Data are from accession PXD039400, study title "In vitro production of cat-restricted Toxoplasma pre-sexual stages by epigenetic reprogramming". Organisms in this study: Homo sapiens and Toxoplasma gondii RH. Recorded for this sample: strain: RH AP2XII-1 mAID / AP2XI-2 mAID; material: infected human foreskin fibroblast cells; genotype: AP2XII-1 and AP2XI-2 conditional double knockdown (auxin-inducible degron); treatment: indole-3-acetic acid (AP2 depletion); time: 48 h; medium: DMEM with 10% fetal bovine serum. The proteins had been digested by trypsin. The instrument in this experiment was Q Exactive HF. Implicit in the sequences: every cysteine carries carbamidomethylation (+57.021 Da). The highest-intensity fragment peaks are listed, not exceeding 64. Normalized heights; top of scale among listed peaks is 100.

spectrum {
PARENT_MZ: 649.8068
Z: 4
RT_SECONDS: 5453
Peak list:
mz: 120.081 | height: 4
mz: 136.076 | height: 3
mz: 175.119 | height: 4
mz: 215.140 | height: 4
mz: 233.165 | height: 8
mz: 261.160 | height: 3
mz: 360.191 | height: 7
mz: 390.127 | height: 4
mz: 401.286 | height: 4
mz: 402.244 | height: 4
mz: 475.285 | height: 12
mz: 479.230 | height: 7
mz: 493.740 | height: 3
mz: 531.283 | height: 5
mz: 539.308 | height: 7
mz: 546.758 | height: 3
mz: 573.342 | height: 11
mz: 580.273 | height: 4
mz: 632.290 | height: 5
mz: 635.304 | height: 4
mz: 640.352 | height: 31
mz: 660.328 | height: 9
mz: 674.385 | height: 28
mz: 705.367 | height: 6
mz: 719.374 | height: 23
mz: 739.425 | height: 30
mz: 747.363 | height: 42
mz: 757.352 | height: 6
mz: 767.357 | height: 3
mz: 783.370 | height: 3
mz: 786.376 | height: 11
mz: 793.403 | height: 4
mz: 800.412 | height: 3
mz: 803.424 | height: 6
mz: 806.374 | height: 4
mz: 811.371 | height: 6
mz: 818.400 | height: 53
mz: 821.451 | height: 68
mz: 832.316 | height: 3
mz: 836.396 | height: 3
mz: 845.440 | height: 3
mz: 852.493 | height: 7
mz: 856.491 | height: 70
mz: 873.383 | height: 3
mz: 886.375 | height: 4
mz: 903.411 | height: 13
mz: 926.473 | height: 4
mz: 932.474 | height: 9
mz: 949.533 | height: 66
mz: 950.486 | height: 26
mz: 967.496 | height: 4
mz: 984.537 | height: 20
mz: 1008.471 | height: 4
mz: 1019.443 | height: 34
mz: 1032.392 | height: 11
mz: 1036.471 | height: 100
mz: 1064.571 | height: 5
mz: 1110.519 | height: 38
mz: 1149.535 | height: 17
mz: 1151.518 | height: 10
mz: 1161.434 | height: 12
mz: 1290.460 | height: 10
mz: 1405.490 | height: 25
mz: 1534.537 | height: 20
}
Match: IEDCGLRDDAEEEDPLVTHNIR, 90%
Theoretical neutral mass: 2595.1871 Da; Precursor error: +4.2 ppm; Explained intensity: 11%; Bonds covered: 8 of 21; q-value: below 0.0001; Protein match: Uncharacterized protein (BN1205_065830, V4YWC5); Protein positions: 523-544; Species: Toxoplasma gondii
Fragment assignments:
  175.119 y1
  215.140 a2
  402.244 y3
  475.285 y8^2
  539.308 y4
  640.352 y5
  739.425 y6
  852.493 y7
  1064.571 y9